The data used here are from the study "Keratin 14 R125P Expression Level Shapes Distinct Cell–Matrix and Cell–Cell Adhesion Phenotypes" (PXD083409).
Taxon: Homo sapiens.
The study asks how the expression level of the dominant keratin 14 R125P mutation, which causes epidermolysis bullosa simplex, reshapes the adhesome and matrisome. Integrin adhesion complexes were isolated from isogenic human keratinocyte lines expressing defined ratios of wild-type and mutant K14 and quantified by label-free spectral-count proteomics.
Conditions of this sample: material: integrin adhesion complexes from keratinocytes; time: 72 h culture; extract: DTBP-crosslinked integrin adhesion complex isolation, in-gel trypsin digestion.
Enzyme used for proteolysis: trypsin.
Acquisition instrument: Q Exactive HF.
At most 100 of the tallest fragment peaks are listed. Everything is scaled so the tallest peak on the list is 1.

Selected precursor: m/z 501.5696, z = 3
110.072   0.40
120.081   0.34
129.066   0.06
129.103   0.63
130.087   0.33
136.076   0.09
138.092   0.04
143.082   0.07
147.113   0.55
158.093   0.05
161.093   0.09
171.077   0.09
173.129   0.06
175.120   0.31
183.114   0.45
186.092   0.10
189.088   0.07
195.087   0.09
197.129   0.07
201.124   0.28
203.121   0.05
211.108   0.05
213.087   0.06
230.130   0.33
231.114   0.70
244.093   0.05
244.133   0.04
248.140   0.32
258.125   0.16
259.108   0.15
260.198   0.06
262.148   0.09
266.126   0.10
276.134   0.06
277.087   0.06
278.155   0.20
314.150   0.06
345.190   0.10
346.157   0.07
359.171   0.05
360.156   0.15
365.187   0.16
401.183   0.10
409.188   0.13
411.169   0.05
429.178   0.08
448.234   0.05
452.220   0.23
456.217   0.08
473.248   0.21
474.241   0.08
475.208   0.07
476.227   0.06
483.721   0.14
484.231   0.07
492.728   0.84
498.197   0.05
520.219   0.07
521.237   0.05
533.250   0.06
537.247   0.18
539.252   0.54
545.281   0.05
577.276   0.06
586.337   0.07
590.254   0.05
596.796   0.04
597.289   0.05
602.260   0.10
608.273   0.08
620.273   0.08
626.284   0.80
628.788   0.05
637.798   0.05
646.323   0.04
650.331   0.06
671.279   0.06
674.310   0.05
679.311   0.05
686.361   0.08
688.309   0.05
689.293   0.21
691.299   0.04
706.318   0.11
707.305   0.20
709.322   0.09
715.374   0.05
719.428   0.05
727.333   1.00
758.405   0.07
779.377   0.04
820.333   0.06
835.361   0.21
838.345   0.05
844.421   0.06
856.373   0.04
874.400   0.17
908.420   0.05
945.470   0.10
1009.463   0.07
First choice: EVAGHTEQ(+0.98)LQM(+15.99)SR (near certain)
Modifications: deamidation on Q8 and oxidation on M11 | Formula: C60H99N19O24S | Error: +2.6 ppm | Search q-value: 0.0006 | From protein: Keratin, type I cytoskeletal 19 (KRT19, P08727) | Residues: 281-293 | Organism: Homo sapiens
Annotation: 110.072 is H immonium, 158.093 is y1-NH3, 175.120 is y1, 201.124 is a2, 211.108 is b2-H2O, 262.148 is y2, 266.126 is internal AGH, 345.190 is y3-CH4SO, 409.188 is y3, 473.248 is y4-CH4SO, 476.227 is b5-H2O, 520.219 is y4-NH3, 537.247 is y4, 539.252 is b10-NH3²⁺, 577.276 is b6-H2O, 586.337 is y5-CH4SO, 628.788 is y11-H2O²⁺, 637.798 is y11²⁺, 650.331 is y5, 706.318 is b7-H2O, 715.374 is y6-CH4SO, 779.377 is y6, 835.361 is b8-H2O, 844.421 is y7-CH4SO, 908.420 is y7, 945.470 is y8-CH4SO, 1009.463 is y8